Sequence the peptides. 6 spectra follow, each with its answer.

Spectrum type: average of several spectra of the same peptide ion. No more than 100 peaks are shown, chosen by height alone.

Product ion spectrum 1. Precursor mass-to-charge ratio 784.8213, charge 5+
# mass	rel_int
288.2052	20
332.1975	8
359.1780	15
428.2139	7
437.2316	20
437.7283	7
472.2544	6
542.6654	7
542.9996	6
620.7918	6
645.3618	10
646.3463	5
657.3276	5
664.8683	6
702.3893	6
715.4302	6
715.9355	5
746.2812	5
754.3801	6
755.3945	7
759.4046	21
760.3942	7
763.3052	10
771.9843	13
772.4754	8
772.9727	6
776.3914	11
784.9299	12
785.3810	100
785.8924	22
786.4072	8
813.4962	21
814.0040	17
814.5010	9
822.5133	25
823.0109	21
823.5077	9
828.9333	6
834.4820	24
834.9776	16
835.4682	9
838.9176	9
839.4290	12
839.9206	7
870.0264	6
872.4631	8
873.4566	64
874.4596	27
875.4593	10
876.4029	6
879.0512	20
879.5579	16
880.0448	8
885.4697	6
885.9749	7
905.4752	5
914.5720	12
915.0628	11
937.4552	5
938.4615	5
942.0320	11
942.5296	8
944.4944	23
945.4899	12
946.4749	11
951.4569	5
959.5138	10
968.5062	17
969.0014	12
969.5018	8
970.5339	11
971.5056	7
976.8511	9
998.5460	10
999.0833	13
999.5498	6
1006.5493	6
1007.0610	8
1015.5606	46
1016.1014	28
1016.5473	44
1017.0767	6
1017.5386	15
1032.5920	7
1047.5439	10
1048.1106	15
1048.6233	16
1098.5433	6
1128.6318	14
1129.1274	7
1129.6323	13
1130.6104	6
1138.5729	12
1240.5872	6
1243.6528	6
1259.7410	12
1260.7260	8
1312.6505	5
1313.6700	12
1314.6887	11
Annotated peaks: 288.2052 = y2 +LR, 645.3618 = y5 +LED, 776.3914 = y6 +M, 873.4566 = y7 +P, 437.2316 = y7^2, 944.4944 = y8 +A, 1015.5606 = y9 +A, 1128.6318 = y10 +L, 715.4302 = b14^2, 771.9843 = b15^2 +I, 822.5133 = b16^2 +T, 879.0512 = b17^2 +L, 914.5720 = b18^2 +A, 1016.5473 = b29^3, 759.4046 = y6-NH3, 428.2139 = y7-H2O^2, 937.4552 = y16-NH3^2, 813.4962 = b16-H2O^2, 870.0264 = b17-H2O^2, 1007.0610 = b20-NH3^2, 763.3052 = PEMYNQ internal, 437.7283 = y7^2+i, 715.9355 = b14^2+i, 772.4754 = b15^2+i, 772.9727 = b15^2+2i, 814.0040 = b16-H2O^2+i, 814.5010 = b16-H2O^2+2i, 823.0109 = b16^2+i, 823.5077 = b16^2+2i, 874.4596 = y7+i, 875.4593 = y7+2i, 879.5579 = b17^2+i, 880.0448 = b17^2+2i, 915.0628 = b18^2+i, 945.4899 = y8+i, 1129.6323 = y10+i
Suggested sequence: AVSIARPVKGHISLITLASDPEMYNQLAAPMLEDLR
Assignment confidence: 90%
Backbone bonds with an ion: 12 of 35

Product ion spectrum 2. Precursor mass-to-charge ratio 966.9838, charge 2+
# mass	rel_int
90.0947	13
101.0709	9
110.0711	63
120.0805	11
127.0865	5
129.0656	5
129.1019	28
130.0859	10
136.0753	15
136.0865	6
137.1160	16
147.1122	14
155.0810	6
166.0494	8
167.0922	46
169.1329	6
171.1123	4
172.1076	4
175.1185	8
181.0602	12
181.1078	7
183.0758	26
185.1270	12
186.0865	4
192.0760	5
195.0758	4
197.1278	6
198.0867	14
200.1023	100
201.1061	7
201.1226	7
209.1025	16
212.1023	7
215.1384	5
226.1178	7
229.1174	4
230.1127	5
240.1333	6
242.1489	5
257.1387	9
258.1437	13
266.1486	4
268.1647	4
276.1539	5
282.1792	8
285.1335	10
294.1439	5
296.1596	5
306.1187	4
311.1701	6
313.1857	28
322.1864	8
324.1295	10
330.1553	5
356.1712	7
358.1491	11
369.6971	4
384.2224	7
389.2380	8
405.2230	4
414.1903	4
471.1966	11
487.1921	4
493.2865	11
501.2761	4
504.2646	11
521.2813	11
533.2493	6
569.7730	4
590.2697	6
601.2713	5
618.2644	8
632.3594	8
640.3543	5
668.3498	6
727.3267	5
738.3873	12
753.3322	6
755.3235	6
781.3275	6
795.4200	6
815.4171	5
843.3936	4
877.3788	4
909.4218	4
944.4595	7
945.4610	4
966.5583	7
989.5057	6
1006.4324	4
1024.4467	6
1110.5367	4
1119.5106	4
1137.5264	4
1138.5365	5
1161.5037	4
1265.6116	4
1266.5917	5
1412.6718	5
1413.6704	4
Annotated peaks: 989.5057 = y8, 1265.6116 = y10 +FE, 1412.6718 = y11 +F, 200.1023 = b2 +AQ, 313.1857 = b3 +I, 384.2224 = b4 +A, 521.2813 = b5 +H, 668.3498 = b6 +F, 815.4171 = b7 +F, 944.4595 = b8 +E, 183.0758 = b2-NH3, 296.1596 = b3-NH3, 172.1076 = a2, 493.2865 = a5, 640.3543 = a6, 322.1864 = IAH internal, 356.1712 = AHF internal, 101.0709 = Imm-Q, 110.0711 = Imm-H, 120.0805 = Imm-F, 136.0753 = Imm-Y, 201.1061 = b2+i, 945.4610 = b8+i, 1413.6704 = y11+i
Suggested sequence: AQIAHFFEHYKDLEKG
Assignment confidence: 90%
Backbone bonds with an ion: 7 of 15

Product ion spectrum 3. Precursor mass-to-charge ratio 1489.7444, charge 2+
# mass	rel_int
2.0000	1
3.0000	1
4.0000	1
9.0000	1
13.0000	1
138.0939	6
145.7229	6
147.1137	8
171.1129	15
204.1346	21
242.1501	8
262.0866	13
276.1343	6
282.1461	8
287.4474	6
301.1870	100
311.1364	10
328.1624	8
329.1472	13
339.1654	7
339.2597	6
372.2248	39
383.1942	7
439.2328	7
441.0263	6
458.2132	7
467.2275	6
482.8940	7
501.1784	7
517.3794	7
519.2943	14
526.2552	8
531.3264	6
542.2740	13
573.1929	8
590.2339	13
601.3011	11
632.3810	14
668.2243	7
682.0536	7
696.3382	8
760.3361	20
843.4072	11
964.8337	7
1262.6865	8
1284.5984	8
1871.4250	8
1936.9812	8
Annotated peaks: 147.1137 = y1 +K, 204.1346 = y2 +G, 301.1870 = y3 +P, 372.2248 = y4 +A, 519.2943 = y5 +F, 632.3810 = y6 +L, 1262.6865 = y12, 171.1129 = b2 +AV, 242.1501 = b3 +A, 276.1343 = FQ internal, 328.1624 = QQA internal, 329.1472 = AEGA internal
Suggested sequence: AVAEGAN(deam)M(ox)PTTIEATELFQQAGVLFAPGK
Assignment confidence: 90%
Backbone bonds with an ion: 9 of 28

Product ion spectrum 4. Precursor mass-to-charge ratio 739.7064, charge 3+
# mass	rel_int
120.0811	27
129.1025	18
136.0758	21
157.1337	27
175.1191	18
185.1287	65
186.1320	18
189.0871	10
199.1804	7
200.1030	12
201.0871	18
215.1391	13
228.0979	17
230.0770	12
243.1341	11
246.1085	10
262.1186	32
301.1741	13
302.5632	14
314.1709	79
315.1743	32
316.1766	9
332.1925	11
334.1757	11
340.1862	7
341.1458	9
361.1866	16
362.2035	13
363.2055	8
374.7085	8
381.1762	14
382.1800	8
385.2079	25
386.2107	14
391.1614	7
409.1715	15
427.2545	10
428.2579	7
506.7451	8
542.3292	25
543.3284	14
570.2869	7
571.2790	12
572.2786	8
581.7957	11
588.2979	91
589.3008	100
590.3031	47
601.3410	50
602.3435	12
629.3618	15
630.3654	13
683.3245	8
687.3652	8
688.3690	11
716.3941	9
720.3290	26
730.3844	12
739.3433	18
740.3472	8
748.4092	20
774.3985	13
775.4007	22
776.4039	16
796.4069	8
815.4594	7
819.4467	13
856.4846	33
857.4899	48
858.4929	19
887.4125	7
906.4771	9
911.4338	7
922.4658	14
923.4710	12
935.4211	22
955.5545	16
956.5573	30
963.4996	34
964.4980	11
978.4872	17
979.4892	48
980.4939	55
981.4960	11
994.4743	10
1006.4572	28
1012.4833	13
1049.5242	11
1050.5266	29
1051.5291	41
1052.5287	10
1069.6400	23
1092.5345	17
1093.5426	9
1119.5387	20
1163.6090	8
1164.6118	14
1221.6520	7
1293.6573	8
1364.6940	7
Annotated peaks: 175.1191 = y1 +R, 601.3410 = y5, 301.1741 = y5^2, 748.4092 = y6 +F, 374.7085 = y6^2, 819.4467 = y7 +A, 906.4771 = y8 +S, 963.4996 = y9 +G, 1092.5345 = y10 +E, 200.1030 = b2 +AQ, 683.3245 = b6, 796.4069 = b7 +I, 911.4338 = b8 +D, 1012.4833 = b9 +T, 506.7451 = b9^2, 994.4743 = b9-H2O, 120.0811 = Imm-F, 602.3435 = y5+i, 964.4980 = y9+i, 1093.5426 = y10+i
Suggested sequence: AQAQHFIDTLEGSAFPNSKR
Assignment confidence: 99%
Backbone bonds with an ion: 12 of 19

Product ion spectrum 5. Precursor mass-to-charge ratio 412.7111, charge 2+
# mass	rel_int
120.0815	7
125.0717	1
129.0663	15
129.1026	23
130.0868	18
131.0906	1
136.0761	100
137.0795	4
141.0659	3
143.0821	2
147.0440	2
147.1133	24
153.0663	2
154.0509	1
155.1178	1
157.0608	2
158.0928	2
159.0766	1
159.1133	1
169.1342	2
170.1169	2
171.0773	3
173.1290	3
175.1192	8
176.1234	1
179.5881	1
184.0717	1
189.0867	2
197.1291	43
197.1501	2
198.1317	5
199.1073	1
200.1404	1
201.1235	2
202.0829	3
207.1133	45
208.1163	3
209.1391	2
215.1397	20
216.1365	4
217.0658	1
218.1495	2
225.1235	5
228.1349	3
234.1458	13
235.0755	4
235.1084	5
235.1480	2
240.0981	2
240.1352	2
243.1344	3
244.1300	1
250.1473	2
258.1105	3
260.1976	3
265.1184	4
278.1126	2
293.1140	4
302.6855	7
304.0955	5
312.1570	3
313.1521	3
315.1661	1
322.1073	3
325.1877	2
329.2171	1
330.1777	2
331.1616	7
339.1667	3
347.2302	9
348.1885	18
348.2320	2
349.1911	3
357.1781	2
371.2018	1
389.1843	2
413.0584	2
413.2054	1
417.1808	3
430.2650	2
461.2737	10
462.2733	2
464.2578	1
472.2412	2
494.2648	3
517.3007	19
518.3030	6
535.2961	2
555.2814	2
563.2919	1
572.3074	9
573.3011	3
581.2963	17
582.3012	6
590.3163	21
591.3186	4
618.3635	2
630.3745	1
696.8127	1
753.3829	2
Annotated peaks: 147.1133 = y1 +K, 234.1458 = y2 +S, 348.1885 = y3 +N, 461.2737 = y4 +I, 590.3163 = y5 +E, 753.3829 = y6 +Y, 235.1084 = b2 +AY, 129.1026 = y1-H2O, 130.0868 = y1-NH3, 216.1365 = y2-H2O, 330.1777 = y3-H2O, 331.1616 = y3-NH3, 572.3074 = y5-H2O, 207.1133 = a2, 184.0717 = NS-H2O internal, 200.1404 = IN-CO internal, 202.0829 = NS internal, 215.1397 = EI-CO internal, 225.1235 = EI-H2O internal, 228.1349 = IN internal, 243.1344 = EI internal, 265.1184 = YE-CO internal, 293.1140 = YE internal, 315.1661 = INS internal, 339.1667 = EIN-H2O internal, 357.1781 = EIN internal, 136.0761 = Imm-Y, 131.0906 = y1-NH3+i, 137.0795 = Imm-Y+i, 208.1163 = a2+i, 235.1480 = y2+i, 349.1911 = y3+i, 462.2733 = y4+i, 573.3011 = y5-H2O+i, 591.3186 = y5+i
Suggested sequence: AYEINSK
Assignment confidence: 99%
Backbone bonds with an ion: 6 of 6

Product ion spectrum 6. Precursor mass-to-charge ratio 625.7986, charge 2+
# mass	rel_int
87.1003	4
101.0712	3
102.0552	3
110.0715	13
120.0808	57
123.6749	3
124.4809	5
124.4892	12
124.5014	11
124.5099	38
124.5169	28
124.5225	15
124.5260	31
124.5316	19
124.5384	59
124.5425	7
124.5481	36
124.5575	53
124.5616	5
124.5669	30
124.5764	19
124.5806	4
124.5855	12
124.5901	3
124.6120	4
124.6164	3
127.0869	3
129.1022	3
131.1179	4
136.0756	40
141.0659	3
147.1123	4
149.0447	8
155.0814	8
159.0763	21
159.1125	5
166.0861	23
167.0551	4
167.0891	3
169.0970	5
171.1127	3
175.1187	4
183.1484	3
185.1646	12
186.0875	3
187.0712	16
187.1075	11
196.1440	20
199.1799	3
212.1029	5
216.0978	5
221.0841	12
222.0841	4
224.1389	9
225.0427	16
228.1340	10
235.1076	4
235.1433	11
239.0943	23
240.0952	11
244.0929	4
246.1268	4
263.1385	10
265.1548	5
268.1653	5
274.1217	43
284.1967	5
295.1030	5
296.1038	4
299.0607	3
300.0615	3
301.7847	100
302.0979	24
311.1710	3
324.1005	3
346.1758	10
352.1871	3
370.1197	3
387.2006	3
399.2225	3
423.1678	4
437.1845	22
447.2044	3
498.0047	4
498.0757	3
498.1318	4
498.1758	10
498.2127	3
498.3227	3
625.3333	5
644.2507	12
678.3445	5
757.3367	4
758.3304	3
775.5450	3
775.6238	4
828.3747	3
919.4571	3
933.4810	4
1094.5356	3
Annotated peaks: 166.0861 = y1 +F, 265.1548 = y2 +V, 352.1871 = y3 +S, 187.0712 = b2 +DA, 302.0979 = b3 +D, 644.2507 = b7, 757.3367 = b8 +L, 828.3747 = b9 +A, 159.0763 = a2, 120.0808 = Imm-F, 167.0891 = y1+i, 758.3304 = b8+i
Suggested sequence: DADVDGALAASVF
Assignment confidence: 99%
Backbone bonds with an ion: 8 of 12

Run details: Material from Escherichia coli was analysed. The technique used to fragment the peptides was HCD.